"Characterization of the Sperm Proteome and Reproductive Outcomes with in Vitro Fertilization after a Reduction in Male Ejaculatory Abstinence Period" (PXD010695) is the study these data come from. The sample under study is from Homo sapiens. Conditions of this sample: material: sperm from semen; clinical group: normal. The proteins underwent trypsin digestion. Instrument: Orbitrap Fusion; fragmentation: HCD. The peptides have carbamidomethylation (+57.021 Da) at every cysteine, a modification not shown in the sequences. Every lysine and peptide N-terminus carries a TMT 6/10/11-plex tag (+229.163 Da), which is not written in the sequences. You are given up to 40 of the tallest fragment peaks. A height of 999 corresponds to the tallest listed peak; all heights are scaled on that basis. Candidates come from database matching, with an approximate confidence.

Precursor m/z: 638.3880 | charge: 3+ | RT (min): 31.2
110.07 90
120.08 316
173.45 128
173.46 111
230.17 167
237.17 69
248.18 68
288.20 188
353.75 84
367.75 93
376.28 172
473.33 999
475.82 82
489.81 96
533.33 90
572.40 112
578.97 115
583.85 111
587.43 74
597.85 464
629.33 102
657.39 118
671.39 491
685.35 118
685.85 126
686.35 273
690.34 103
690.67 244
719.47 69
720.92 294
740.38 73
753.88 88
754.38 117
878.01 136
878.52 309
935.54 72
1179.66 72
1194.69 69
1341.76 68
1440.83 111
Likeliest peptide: KFPFSEFVPK
Certainty: 0.99
PTMs: only the fixed ones
Calculated mass: 1912.1431 Da
Explained intensity: 58%
Backbone bonds with an ion: 8 of 9
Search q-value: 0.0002
Protein: Exocyst complex component 6B (EXOC6B, Q9Y2D4)
Residues: 487-496
Observed mass: 1912.142 Da
Order not shown by the fragments: P3-F4
Peak labels:
  120.08 imm. F
  230.17 whole tag
  237.17 y2++
  367.75 b2++
  376.28 y1
  473.33 y2
  489.81 b4++
  533.33 b5++
  572.40 y3
  587.43 b1
  597.85 b6++
  671.39 b7++
  719.47 y4
  720.92 b8++
  935.54 y6
  1179.66 y8
  1194.69 b6
  1341.76 b7
  1440.83 b8